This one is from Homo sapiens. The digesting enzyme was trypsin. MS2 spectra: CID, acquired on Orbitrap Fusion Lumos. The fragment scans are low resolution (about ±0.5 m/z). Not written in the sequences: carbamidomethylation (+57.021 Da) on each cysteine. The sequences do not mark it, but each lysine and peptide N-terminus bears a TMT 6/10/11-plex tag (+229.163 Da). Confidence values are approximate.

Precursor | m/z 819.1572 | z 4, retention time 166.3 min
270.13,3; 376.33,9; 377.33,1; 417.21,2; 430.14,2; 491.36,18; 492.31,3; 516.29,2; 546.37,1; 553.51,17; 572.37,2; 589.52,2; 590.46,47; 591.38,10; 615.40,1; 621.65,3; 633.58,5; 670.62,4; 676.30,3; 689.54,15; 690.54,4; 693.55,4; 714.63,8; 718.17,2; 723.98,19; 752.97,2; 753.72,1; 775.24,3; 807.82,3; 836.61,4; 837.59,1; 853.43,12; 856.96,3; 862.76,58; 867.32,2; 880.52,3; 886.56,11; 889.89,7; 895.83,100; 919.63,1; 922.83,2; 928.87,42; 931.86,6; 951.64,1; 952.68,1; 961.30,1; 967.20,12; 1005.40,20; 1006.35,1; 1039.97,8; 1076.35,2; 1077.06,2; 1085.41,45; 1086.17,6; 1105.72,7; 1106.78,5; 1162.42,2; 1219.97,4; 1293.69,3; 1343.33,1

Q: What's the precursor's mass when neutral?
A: The calculation (m/z − 1.00728) × 4 returns 3272.600 Da.

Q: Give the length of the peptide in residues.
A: The peptide is 24 residues long.

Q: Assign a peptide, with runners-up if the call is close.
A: SNDLFPVHHLDNNEFCPGDFVVDK
Certainty: 99%

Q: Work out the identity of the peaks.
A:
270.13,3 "?"; 376.33,9 "y1"; 377.33,1 "y1 iso1"; 417.21,2 "?"; 430.14,2 "?"; 491.36,18 "y2"; 492.31,3 "y2 iso1"; 516.29,2 "?"; 546.37,1 "b3"; 553.51,17 "y8²⁺"; 572.37,2 "?"; 589.52,2 "?"; 590.46,47 "y3"; 591.38,10 "y3 iso1"; 615.40,1 "?"; 621.65,3 "?"; 633.58,5 "y9²⁺"; 670.62,4 "?"; 676.30,3 "?"; 689.54,15 "y4"; 690.54,4 "y4 iso1"; 693.55,4 "?"; 714.63,8 "?"; 718.17,2 "?"; 723.98,19 "b16³⁺"; 752.97,2 "b11²⁺"; 753.72,1 "?"; 775.24,3 "?"; 807.82,3 "?"; 836.61,4 "y5"; 837.59,1 "y5 iso1"; 853.43,12 "?"; 856.96,3 "?"; 862.76,58 "b20³⁺"; 867.32,2 "?"; 880.52,3 "?"; 886.56,11 "b6-NH3"; 889.89,7 "?"; 895.83,100 "b21³⁺"; 919.63,1 "?"; 922.83,2 "?"; 928.87,42 "b22³⁺"; 931.86,6 "?"; 951.64,1 "y6"; 952.68,1 "?"; 961.30,1 "?"; 967.20,12 "b23³⁺"; 1005.40,20 "b15²⁺"; 1006.35,1 "?"; 1039.97,8 "?"; 1076.35,2 "?"; 1077.06,2 "?"; 1085.41,45 "b16²⁺"; 1086.17,6 "?"; 1105.72,7 "y8"; 1106.78,5 "y8 iso1"; 1162.42,2 "?"; 1219.97,4 "?"; 1293.69,3 "?"; 1343.33,1 "?"